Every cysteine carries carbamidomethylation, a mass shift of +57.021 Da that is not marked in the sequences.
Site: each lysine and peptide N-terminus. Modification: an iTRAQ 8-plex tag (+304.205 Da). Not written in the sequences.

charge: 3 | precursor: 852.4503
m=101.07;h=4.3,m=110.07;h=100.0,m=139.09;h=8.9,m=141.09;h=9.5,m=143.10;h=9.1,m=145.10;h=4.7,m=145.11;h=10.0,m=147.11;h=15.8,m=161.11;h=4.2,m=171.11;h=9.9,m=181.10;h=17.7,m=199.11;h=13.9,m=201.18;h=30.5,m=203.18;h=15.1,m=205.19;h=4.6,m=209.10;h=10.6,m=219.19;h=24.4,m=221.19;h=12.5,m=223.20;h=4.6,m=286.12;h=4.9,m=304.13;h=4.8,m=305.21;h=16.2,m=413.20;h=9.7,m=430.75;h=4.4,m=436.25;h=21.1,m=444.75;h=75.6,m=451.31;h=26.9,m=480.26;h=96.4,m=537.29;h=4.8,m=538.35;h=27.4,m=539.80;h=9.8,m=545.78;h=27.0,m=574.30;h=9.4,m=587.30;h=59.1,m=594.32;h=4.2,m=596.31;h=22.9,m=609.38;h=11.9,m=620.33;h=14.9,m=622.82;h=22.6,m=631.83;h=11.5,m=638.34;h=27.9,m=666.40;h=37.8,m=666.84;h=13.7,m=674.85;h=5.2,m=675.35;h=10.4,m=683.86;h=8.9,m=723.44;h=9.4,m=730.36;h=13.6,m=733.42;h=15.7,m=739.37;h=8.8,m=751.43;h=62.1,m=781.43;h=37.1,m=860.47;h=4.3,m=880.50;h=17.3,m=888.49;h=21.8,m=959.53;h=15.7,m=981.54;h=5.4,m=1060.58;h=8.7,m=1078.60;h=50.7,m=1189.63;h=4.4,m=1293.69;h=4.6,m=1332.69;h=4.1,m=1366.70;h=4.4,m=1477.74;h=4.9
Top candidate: MTTIHAMTASQPTVDGASK
Probability: 99%
Calculated monoisotopic mass: 2554.3345 Da
Precursor error: -2.1 ppm
Intensity explained: 80%
Bonds covered: 17 of 18
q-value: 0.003
Cleavage: one end was not made by the enzyme
Interpreted peaks:
  101.07 Q immonium
  110.07 H immonium
  171.11 PT-CO internal
  181.10 PT-H2O internal
  199.11 PT internal
  209.10 HA internal
  286.12 AMT-H2O internal
  304.13 AMT internal
  413.20 PTVD internal
  436.25 b1
  444.75 b5^2
  451.31 y1
  480.26 b6^2
  538.35 y2
  539.80 y8^2
  545.78 b7^2
  587.30 b8-H2O^2
  596.31 b8^2
  609.38 y3
  620.33 b3-H2O
  622.82 b9-H2O^2
  631.83 b9^2
  638.34 b3
  666.40 y4
  675.35 b10^2
  723.44 a4
  730.36 b11-H2O^2
  733.42 b4-H2O
  739.37 b11^2
  751.43 b4
  781.43 y5
  880.50 y6
  888.49 b5
  959.53 b6
  981.54 y7
  1060.58 y8-H2O
  1078.60 y8
  1189.63 y9-NH3
  1293.69 y10
  1477.74 b11

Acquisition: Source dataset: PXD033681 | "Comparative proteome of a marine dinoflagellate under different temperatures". Sample: Prorocentrum donghaiense. The study asks how temperature changes the proteome of the marine dinoflagellate Prorocentrum donghaiense. Cultures were acclimated semi-continuously at 19, 22, 25 and 28 °C, and two biological replicates per temperature were combined in one iTRAQ 8-plex set that was fractionated before LC-MS/MS. Sample details: material: cells; medium: K medium in filtered seawater (30 psu); itraq mix: 19, 22, 25 and 28 °C, two biological replicates each. Digestion was done with trypsin. Spectra were recorded on Q Exactive using HCD fragmentation.